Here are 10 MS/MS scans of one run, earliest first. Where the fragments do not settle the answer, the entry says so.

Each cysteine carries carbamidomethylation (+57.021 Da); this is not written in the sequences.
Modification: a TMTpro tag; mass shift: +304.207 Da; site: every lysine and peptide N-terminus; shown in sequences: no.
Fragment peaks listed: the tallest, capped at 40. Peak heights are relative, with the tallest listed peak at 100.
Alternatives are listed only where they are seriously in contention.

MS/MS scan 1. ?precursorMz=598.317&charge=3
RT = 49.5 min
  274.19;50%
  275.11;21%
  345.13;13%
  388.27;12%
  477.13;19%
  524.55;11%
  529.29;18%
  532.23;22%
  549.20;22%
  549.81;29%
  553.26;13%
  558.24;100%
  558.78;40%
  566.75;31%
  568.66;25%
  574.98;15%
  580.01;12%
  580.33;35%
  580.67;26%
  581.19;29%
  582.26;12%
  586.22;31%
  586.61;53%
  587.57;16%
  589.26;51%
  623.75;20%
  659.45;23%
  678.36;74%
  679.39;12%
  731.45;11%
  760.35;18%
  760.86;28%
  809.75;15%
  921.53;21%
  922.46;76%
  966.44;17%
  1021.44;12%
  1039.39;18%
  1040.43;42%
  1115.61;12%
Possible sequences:
#1 TGSQPGDDTTALAVR: high
Fragment assignments:
  274.19;50% y2
  275.11;21% ?
  345.13;13% y3
  388.27;12% ?
  477.13;19% ?
  524.55;11% ?
  529.29;18% y5
  532.23;22% b3-H2O or b8++
  549.20;22% ?
  549.81;29% ?
  553.26;13% ?
  558.24;100% y11++
  558.78;40% ?
  566.75;31% ?
  568.66;25% ?
  574.98;15% ?
  580.01;12% ?
  580.33;35% ?
  580.67;26% ?
  581.19;29% ?
  582.26;12% ?
  586.22;31% ?
  586.61;53% ?
  587.57;16% ?
  589.26;51% ?
  623.75;20% b10-H2O++
  659.45;23% b11-H2O++
  678.36;74% b4
  679.39;12% b4 13C
  731.45;11% y7
  760.35;18% ?
  760.86;28% b13++
  809.75;15% b14++
  921.53;21% ?
  922.46;76% ?
  966.44;17% ?
  1021.44;12% ?
  1039.39;18% ?
  1040.43;42% ?
  1115.61;12% y11

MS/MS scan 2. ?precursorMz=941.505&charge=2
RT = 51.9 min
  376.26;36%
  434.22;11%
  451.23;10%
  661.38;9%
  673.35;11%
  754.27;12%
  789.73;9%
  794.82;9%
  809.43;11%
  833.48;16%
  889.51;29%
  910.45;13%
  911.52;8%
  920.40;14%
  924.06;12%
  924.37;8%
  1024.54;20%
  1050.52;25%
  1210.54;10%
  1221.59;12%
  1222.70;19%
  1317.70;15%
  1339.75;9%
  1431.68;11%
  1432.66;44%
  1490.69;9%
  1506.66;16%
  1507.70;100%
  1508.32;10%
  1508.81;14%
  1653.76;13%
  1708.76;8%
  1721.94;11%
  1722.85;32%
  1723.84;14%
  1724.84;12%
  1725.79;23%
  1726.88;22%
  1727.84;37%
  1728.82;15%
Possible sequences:
#1 APAEGELTNEDK: high
Fragment assignments:
  376.26;36% b1
  434.22;11% y1-NH3
  451.23;10% y1
  661.38;9% ?
  673.35;11% b4
  754.27;12% y11++
  789.73;9% ?
  794.82;9% ?
  809.43;11% y4
  833.48;16% ?
  889.51;29% ?
  910.45;13% y5
  911.52;8% y5 13C
  920.40;14% ?
  924.06;12% ?
  924.37;8% ?
  1024.54;20% ?
  1050.52;25% ?
  1210.54;10% ?
  1221.59;12% ?
  1222.70;19% ?
  1317.70;15% ?
  1339.75;9% ?
  1431.68;11% b11
  1432.66;44% ?
  1490.69;9% ?
  1506.66;16% y11
  1507.70;100% ?
  1508.32;10% ?
  1508.81;14% ?
  1653.76;13% ?
  1708.76;8% ?
  1721.94;11% ?
  1722.85;32% ?
  1723.84;14% ?
  1724.84;12% ?
  1725.79;23% ?
  1726.88;22% ?
  1727.84;37% ?
  1728.82;15% ?

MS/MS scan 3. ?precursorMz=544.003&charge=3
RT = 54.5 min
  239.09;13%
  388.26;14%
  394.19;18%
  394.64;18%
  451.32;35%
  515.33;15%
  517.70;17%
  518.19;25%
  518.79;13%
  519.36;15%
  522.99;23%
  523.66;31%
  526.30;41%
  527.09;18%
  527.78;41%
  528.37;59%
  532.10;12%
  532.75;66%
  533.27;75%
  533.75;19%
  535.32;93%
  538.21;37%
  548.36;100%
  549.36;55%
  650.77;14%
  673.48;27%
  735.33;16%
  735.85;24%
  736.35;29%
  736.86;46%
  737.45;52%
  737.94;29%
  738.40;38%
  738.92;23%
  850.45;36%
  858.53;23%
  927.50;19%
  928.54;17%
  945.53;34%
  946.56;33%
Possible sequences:
#1 VAQLAASHPK: high
Fragment assignments:
  239.09;13% ?
  388.26;14% ?
  394.19;18% b5++
  394.64;18% ?
  451.32;35% y1
  515.33;15% ?
  517.70;17% ?
  518.19;25% ?
  518.79;13% ?
  519.36;15% ?
  522.99;23% ?
  523.66;31% ?
  526.30;41% ?
  527.09;18% ?
  527.78;41% ?
  528.37;59% ?
  532.10;12% ?
  532.75;66% ?
  533.27;75% ?
  533.75;19% ?
  535.32;93% ?
  538.21;37% parent-H2O+++
  548.36;100% y2
  549.36;55% ?
  650.77;14% ?
  673.48;27% ?
  735.33;16% ?
  735.85;24% ?
  736.35;29% ?
  736.86;46% ?
  737.45;52% ?
  737.94;29% ?
  738.40;38% ?
  738.92;23% ?
  850.45;36% ?
  858.53;23% b6
  927.50;19% b7-H2O
  928.54;17% ?
  945.53;34% b7
  946.56;33% ?

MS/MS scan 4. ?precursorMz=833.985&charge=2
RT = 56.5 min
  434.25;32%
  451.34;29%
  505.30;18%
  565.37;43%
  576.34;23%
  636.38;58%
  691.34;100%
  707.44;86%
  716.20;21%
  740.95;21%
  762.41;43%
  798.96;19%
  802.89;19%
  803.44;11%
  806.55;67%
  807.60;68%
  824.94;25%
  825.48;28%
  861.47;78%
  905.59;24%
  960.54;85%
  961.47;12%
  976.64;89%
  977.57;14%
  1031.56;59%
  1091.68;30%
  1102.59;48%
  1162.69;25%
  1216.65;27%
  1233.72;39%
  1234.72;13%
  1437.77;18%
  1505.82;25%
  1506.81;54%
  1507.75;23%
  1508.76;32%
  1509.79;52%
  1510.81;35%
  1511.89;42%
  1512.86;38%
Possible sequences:
#1 EAADAVVAANK: very high
Fragment assignments:
  434.25;32% b1
  451.34;29% y1
  505.30;18% b2
  565.37;43% y2
  576.34;23% b3
  636.38;58% y3
  691.34;100% b4
  707.44;86% y4
  716.20;21% ?
  740.95;21% ?
  762.41;43% b5
  798.96;19% ?
  802.89;19% ?
  803.44;11% ?
  806.55;67% y5
  807.60;68% ?
  824.94;25% parent-H2O++
  825.48;28% ?
  861.47;78% b6
  905.59;24% y6
  960.54;85% b7
  961.47;12% b7 13C
  976.64;89% y7
  977.57;14% y7 13C
  1031.56;59% b8
  1091.68;30% y8
  1102.59;48% b9
  1162.69;25% y9
  1216.65;27% b10
  1233.72;39% y10
  1234.72;13% y10 13C
  1437.77;18% ?
  1505.82;25% ?
  1506.81;54% ?
  1507.75;23% ?
  1508.76;32% ?
  1509.79;52% ?
  1510.81;35% ?
  1511.89;42% ?
  1512.86;38% ?

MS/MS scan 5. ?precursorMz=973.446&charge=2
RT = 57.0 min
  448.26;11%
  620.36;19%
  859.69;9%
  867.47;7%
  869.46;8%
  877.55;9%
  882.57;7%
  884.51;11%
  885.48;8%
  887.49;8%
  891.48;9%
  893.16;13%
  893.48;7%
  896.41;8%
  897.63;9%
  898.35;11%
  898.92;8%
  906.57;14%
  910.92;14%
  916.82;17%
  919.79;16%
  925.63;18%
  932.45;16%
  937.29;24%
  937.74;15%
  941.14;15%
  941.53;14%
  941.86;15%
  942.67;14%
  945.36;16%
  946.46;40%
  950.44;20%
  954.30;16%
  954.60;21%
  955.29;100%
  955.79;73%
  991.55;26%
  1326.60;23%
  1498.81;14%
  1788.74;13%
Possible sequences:
#1 NGEVYASADDGDSWR: low
Fragment assignments:
  448.26;11% y3 or a2
  620.36;19% y5
  859.69;9% ?
  867.47;7% b5
  869.46;8% ?
  877.55;9% ?
  882.57;7% ?
  884.51;11% ?
  885.48;8% ?
  887.49;8% ?
  891.48;9% ?
  893.16;13% ?
  893.48;7% ?
  896.41;8% ?
  897.63;9% ?
  898.35;11% ?
  898.92;8% ?
  906.57;14% ?
  910.92;14% ?
  916.82;17% ?
  919.79;16% ?
  925.63;18% ?
  932.45;16% ?
  937.29;24% ?
  937.74;15% ?
  941.14;15% ?
  941.53;14% ?
  941.86;15% ?
  942.67;14% ?
  945.36;16% ?
  946.46;40% ?
  950.44;20% ?
  954.30;16% ?
  954.60;21% ?
  955.29;100% ?
  955.79;73% ?
  991.55;26% y9-NH3
  1326.60;23% b10
  1498.81;14% b12
  1788.74;13% ?

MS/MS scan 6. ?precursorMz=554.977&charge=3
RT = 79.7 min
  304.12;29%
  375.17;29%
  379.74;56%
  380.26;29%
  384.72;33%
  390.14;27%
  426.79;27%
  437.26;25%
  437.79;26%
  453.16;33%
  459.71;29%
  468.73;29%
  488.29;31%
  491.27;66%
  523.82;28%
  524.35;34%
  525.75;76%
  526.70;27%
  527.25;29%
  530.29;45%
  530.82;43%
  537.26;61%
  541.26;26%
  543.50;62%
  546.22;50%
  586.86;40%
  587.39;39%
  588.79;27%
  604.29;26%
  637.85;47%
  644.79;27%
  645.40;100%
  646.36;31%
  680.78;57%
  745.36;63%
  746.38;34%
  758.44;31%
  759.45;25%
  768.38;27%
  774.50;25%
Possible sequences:
#1 GGLLLCGAELAER: very high
Fragment assignments:
  304.12;29% y2
  375.17;29% y3
  379.74;56% ?
  380.26;29% ?
  384.72;33% ?
  390.14;27% ?
  426.79;27% ?
  437.26;25% ?
  437.79;26% ?
  453.16;33% y8++
  459.71;29% b6++
  468.73;29% ?
  488.29;31% y4
  491.27;66% ?
  523.82;28% b8++
  524.35;34% ?
  525.75;76% ?
  526.70;27% ?
  527.25;29% ?
  530.29;45% ?
  530.82;43% ?
  537.26;61% ?
  541.26;26% ?
  543.50;62% ?
  546.22;50% ?
  586.86;40% ?
  587.39;39% ?
  588.79;27% b9++
  604.29;26% ?
  637.85;47% ?
  644.79;27% b10++
  645.40;100% b4
  646.36;31% b4 13C
  680.78;57% b11++
  745.36;63% y7
  746.38;34% y7 13C
  758.44;31% b5
  759.45;25% ?
  768.38;27% ?
  774.50;25% ?

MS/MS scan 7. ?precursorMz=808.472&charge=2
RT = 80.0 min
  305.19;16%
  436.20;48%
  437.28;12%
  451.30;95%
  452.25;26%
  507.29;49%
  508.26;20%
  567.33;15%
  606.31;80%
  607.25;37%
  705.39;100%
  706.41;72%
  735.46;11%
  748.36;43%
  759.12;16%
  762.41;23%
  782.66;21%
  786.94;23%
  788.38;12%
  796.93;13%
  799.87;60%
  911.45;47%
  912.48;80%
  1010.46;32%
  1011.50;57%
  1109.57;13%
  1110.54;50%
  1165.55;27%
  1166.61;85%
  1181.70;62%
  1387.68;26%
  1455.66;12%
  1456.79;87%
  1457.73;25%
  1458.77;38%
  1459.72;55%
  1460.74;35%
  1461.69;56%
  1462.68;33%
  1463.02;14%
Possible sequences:
#1 MAVVTPFDK: very high
Fragment assignments:
  305.19;16% ?
  436.20;48% b1
  437.28;12% b1 13C
  451.30;95% y1
  452.25;26% y1 13C
  507.29;49% b2
  508.26;20% b2 13C
  567.33;15% ?
  606.31;80% b3
  607.25;37% b3 13C
  705.39;100% b4
  706.41;72% ?
  735.46;11% ?
  748.36;43% ?
  759.12;16% ?
  762.41;23% ?
  782.66;21% ?
  786.94;23% ?
  788.38;12% b5-H2O
  796.93;13% ?
  799.87;60% ?
  911.45;47% y5
  912.48;80% ?
  1010.46;32% y6
  1011.50;57% ?
  1109.57;13% y7
  1110.54;50% ?
  1165.55;27% b8
  1166.61;85% ?
  1181.70;62% ?
  1387.68;26% ?
  1455.66;12% ?
  1456.79;87% ?
  1457.73;25% ?
  1458.77;38% ?
  1459.72;55% ?
  1460.74;35% ?
  1461.69;56% ?
  1462.68;33% ?
  1463.02;14% ?

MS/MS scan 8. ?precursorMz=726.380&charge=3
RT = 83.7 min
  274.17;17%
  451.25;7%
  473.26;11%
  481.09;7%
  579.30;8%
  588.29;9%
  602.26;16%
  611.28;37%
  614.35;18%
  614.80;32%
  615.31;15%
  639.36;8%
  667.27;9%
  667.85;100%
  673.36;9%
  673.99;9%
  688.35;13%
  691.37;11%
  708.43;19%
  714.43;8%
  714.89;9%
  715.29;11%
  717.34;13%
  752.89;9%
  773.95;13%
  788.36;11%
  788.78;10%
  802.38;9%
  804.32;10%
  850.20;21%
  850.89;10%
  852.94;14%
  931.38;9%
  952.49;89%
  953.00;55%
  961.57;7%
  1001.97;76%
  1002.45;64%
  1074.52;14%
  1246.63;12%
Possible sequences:
#1 IDIEDALTAEEAEQAVR: very high
Fragment assignments:
  274.17;17% y2
  451.25;7% ?
  473.26;11% y4
  481.09;7% b6++
  579.30;8% b8-H2O++
  588.29;9% b8++
  602.26;16% y5
  611.28;37% ?
  614.35;18% ?
  614.80;32% b9-H2O++
  615.31;15% ?
  639.36;8% ?
  667.27;9% ?
  667.85;100% ?
  673.36;9% y6
  673.99;9% ?
  688.35;13% b10++
  691.37;11% ?
  708.43;19% ?
  714.43;8% ?
  714.89;9% ?
  715.29;11% ?
  717.34;13% ?
  752.89;9% b11++
  773.95;13% ?
  788.36;11% b12++
  788.78;10% ?
  802.38;9% y7
  804.32;10% ?
  850.20;21% ?
  850.89;10% ?
  852.94;14% b13++
  931.38;9% y8
  952.49;89% b15++
  953.00;55% ?
  961.57;7% b6
  1001.97;76% b16++
  1002.45;64% y9
  1074.52;14% b7
  1246.63;12% b9

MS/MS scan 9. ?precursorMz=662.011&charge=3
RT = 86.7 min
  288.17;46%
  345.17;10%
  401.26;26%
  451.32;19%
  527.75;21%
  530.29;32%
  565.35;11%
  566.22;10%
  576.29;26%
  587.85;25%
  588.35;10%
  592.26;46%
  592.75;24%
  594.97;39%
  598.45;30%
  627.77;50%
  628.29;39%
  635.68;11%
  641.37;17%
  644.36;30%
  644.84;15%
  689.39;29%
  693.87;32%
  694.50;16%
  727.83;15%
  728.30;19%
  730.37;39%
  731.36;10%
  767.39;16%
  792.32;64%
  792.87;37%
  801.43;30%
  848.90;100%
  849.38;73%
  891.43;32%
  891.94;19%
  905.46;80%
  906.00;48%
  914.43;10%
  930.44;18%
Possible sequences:
#1 DGVISDYEAAEELIR: very high
Fragment assignments:
  288.17;46% y2
  345.17;10% ?
  401.26;26% y3
  451.32;19% ?
  527.75;21% b7++
  530.29;32% y4
  565.35;11% ?
  566.22;10% ?
  576.29;26% b3
  587.85;25% ?
  588.35;10% ?
  592.26;46% b8++
  592.75;24% ?
  594.97;39% ?
  598.45;30% ?
  627.77;50% b9++
  628.29;39% ?
  635.68;11% ?
  641.37;17% y5-H2O
  644.36;30% ?
  644.84;15% ?
  689.39;29% b4
  693.87;32% ?
  694.50;16% ?
  727.83;15% ?
  728.30;19% b11++
  730.37;39% y6
  731.36;10% y6 13C
  767.39;16% ?
  792.32;64% b12++
  792.87;37% ?
  801.43;30% y7
  848.90;100% b13++
  849.38;73% ?
  891.43;32% b6
  891.94;19% ?
  905.46;80% b14++
  906.00;48% ?
  914.43;10% ?
  930.44;18% y8

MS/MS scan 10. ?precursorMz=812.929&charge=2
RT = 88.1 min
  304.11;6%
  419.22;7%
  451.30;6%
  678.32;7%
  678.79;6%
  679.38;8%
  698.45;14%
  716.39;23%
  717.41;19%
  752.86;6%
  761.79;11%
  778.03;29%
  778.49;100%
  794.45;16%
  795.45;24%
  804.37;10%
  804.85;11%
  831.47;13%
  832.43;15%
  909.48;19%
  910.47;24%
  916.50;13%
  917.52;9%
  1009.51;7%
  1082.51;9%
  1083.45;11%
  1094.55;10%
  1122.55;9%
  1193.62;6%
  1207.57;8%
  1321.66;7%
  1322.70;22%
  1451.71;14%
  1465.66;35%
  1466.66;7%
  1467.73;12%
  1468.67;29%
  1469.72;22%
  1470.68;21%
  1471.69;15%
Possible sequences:
#1 NLFDDVLAEER: high
Fragment assignments:
  304.11;6% y2
  419.22;7% b1
  451.30;6% ?
  678.32;7% ?
  678.79;6% ?
  679.38;8% b3
  698.45;14% y6-H2O
  716.39;23% y6
  717.41;19% ?
  752.86;6% ?
  761.79;11% ?
  778.03;29% ?
  778.49;100% ?
  794.45;16% b4
  795.45;24% ?
  804.37;10% ?
  804.85;11% parent-NH3++
  831.47;13% y7
  832.43;15% ?
  909.48;19% b5
  910.47;24% ?
  916.50;13% ?
  917.52;9% ?
  1009.51;7% ?
  1082.51;9% ?
  1083.45;11% ?
  1094.55;10% ?
  1122.55;9% ?
  1193.62;6% ?
  1207.57;8% ?
  1321.66;7% b9
  1322.70;22% ?
  1451.71;14% ?
  1465.66;35% ?
  1466.66;7% ?
  1467.73;12% ?
  1468.67;29% ?
  1469.72;22% ?
  1470.68;21% ?
  1471.69;15% ?

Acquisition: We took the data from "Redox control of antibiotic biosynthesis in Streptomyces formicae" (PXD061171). The sample was sourced from Streptomyces formicae. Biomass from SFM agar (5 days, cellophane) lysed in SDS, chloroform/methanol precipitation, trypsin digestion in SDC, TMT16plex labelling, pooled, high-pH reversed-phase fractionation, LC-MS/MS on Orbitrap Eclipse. Enzyme: trypsin. The fragmentation method was CID, and the measurements were made on Orbitrap Eclipse. MS2 resolution: low (0.5 m/z tolerance).